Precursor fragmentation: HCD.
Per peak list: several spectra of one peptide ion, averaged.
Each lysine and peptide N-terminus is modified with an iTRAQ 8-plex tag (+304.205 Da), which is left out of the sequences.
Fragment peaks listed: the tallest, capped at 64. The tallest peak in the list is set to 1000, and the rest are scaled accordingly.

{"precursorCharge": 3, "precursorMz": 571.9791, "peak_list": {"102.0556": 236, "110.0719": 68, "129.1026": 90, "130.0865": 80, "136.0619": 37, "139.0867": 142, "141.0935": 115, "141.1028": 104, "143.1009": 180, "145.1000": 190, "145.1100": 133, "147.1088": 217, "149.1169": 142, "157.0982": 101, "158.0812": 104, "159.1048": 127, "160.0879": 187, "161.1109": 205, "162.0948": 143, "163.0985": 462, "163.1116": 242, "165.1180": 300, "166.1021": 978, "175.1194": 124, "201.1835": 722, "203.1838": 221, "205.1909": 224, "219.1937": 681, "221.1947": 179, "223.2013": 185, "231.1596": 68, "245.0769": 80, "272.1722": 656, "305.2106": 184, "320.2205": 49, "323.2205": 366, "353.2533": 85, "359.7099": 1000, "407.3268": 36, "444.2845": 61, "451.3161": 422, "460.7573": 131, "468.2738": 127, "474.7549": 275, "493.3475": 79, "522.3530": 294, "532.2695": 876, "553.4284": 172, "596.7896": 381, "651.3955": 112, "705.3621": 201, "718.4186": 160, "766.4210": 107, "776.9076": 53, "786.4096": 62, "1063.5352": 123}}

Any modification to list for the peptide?
Nope.

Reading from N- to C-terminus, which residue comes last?
Lysine (K)

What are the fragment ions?
y1 +K 451.3161; y2 +A 522.3530; y3 +E 651.3955; y4 +D 766.4210; b1^2 +R 231.1596; b4 +AAD 718.4186; b4^2 359.7099; b6^2 +TE 474.7549; b7 +D 1063.5352; b7^2 532.2695; b8^2 +E 596.7896; immonium E 102.0556; intact tag 305.2106

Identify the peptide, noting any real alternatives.
RAADTEDEAK, probability 0.99

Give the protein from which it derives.
Chaperone protein HtpG (htpG, P0A6Z3), residues 579 to 588.

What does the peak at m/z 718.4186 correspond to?
For m/z 718.4186, the assignment is b4: the first 4 residues (RAAD), charge 1+.

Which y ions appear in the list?
y1, y2, y3 and y4.